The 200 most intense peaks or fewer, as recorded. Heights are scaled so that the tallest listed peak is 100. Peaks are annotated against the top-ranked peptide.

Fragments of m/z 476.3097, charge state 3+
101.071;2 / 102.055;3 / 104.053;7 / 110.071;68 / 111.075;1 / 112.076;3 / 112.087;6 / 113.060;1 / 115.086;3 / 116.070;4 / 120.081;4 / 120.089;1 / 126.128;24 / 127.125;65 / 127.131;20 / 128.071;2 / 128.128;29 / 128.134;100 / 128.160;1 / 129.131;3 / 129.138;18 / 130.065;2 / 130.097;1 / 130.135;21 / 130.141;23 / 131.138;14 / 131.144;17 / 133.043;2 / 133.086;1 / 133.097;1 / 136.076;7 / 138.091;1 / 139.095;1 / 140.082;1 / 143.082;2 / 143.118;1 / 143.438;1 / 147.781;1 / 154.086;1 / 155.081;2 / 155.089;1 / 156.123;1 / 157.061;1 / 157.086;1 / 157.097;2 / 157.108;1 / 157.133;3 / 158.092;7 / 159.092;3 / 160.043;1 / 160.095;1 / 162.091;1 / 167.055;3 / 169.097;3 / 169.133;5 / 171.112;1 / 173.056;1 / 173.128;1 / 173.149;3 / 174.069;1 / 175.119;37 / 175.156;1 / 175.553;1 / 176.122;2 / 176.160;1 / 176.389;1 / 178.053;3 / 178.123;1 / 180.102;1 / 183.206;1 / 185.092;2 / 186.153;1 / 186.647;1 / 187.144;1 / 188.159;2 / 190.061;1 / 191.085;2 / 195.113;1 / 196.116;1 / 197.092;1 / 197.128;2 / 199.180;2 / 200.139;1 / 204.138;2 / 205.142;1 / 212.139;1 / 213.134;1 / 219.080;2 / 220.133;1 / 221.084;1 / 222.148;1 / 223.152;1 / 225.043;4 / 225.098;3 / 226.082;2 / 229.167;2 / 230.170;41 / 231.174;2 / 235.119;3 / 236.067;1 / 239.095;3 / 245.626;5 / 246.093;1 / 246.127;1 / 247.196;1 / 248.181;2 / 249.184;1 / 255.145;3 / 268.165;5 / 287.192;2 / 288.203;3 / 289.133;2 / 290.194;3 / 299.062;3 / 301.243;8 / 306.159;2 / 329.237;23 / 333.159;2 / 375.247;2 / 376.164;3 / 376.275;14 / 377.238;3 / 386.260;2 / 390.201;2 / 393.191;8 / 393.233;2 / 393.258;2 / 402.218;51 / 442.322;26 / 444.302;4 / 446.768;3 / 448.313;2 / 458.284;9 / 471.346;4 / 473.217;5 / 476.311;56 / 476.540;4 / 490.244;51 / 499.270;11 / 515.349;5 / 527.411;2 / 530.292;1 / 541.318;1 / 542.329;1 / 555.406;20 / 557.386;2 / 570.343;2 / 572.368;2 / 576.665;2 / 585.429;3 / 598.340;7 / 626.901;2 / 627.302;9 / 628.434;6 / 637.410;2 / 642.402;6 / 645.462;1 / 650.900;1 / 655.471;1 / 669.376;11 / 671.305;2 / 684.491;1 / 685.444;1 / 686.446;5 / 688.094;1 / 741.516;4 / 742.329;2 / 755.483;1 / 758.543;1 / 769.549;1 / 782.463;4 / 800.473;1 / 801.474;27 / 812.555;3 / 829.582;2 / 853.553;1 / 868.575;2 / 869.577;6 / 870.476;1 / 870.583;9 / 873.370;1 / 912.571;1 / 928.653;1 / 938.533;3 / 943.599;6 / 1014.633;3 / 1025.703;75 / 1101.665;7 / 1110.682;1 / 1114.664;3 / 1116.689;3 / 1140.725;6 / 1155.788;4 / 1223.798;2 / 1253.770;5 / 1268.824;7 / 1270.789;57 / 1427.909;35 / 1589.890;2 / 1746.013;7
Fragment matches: 175.119 [y1 +R]; 645.462 [y3 +LK(tmt)]; 758.543 [y4 +I]; 829.582 [y5 +A]; 928.653 [y6 +V]; 1025.703 [y7 +P]; 1140.725 [y8 +D]; 287.192 [b1 +(tmt)-G]; 402.218 [b2 +D]; 499.270 [b3 +P]; 598.340 [b4 +V]; 669.376 [b5 +A]; 782.463 [b6 +I]; 626.901 [b8^2 +LK(tmt)]; 157.108 [y1-H2O]; 158.092 [y1-NH3]; 515.349 [y2-NH3]; 628.434 [y3-NH3]; 741.516 [y4-NH3]; 812.555 [y5-NH3]; 570.343 [a4]; 476.311 [prec^3]; 268.165 [internal PVA]; 655.471 [internal AILK(tmt)]; 112.087 [imm R-NH3]; 230.170 [intact tag]; 126.128 [reporter]; 127.125 [reporter]; 127.131 [reporter]; 128.128 [reporter]; 128.134 [reporter]; 129.131 [reporter]; 129.138 [reporter]; 130.135 [reporter]; 130.141 [reporter]; 131.138 [reporter]; 131.144 [reporter]; 176.122 [y1 iso1]; 231.174 [intact tag iso1]
Leading candidate: (tmt)-GDPVAILK(tmt)R (99%)
Modified residues: a TMT 6/10/11-plex tag on the N-terminus and a TMT 6/10/11-plex tag on K8; Calculated monoisotopic mass: 1425.9073 Da; Precursor mass error: -0.0 ppm; Intensity explained: 51%; Protein: Ribosome-binding protein 1 (RRBP1, Q9P2E9); Position in protein: 692-700; Organism: Homo sapiens; Stretches of unproven order: L7-K8

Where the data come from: organism=Homo sapiens. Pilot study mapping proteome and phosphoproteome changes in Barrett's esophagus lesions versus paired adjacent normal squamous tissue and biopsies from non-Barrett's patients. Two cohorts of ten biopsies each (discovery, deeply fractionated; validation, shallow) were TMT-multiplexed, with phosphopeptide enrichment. Recorded for this sample: material: esophageal biopsy; multiplexed: Barrett's esophagus, paired adjacent normal and non-Barrett's control biopsies. Cleavage enzyme: trypsin. Which instrument? Q Exactive HF-X. Processing: isotope clusters collapsed and converted to charge 1; other peaks left as measured.